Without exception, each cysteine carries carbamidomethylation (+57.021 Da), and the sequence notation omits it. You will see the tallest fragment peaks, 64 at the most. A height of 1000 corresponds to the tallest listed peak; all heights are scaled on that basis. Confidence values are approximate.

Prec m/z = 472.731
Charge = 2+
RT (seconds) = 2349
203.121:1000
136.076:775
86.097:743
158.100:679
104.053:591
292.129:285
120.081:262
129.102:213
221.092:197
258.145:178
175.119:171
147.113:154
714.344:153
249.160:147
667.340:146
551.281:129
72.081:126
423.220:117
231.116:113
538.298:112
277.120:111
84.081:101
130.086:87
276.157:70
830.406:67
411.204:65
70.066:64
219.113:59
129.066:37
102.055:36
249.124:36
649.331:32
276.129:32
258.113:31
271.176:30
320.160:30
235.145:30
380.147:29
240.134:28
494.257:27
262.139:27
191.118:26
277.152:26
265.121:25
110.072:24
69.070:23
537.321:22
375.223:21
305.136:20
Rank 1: MVYGAFEK
ID confidence: confident
Mods: none | Chemical formula: C44H65N9O12S | Share of listed intensity explained: 65% | Bond coverage: 6 of 7 | Observed mass: 943.447 Da
Peak annotations: 72.081 -> immonium V, 84.081 -> immonium K-NH3, 102.055 -> immonium E, 104.053 -> immonium M, 120.081 -> immonium F, 129.066 -> int(GA), 129.102 -> y1-H2O, 130.086 -> y1-NH3, 136.076 -> immonium Y, 147.113 -> y1, 191.118 -> int(AF-CO), 203.121 -> a2, 219.113 -> int(AF), 221.092 -> int(YG), 231.116 -> b2, 249.124 -> int(FE-CO), 258.145 -> y2-H2O, 276.157 -> y2, 277.120 -> int(FE), 292.129 -> int(YGA), 320.160 -> int(VYG), 423.220 -> y3, 494.257 -> y4, 551.281 -> y5, 714.344 -> y6

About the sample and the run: The sample was prepared from Hyphomicrobium sp. MC8b. Sample details: strain: MC8b; material: cells; medium: mineral minimal medium; time: exponential phase; genome: PRJEB40967. The proteins underwent trypsin digestion. The instrument was Q Exactive HF.